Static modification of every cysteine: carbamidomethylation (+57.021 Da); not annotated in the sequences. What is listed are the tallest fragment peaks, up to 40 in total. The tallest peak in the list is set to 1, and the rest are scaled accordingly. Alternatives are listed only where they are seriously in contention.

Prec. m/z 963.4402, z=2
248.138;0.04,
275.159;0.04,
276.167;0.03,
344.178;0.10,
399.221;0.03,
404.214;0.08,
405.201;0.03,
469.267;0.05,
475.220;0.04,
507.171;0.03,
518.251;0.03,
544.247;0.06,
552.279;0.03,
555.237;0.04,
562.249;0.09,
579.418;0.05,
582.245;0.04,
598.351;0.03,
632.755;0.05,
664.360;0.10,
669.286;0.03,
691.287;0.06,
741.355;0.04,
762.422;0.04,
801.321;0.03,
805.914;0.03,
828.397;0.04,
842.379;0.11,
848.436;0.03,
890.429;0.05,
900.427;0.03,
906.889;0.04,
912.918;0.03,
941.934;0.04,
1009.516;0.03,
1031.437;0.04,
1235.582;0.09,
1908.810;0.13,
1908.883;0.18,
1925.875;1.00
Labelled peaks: 344.178: b(3); 404.214: y(4); 475.220: b(4); 544.247: b(5)-H2O; 552.279: y(10)-H2O++; 562.249: b(5); 664.360: y(6); 691.287: b(6); 842.379: y(15)++; 906.889: y(16)++; 1235.582: y(11)
Proposed peptide: LETMSENNEDVLFEAGK, probability 0.99
Precursor mass error: -3.4 ppm
Matched intensity: 26%
Bond coverage: 8 of 16
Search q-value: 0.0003
Observed mass: 1924.866 Da

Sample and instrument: Digestion was done with trypsin.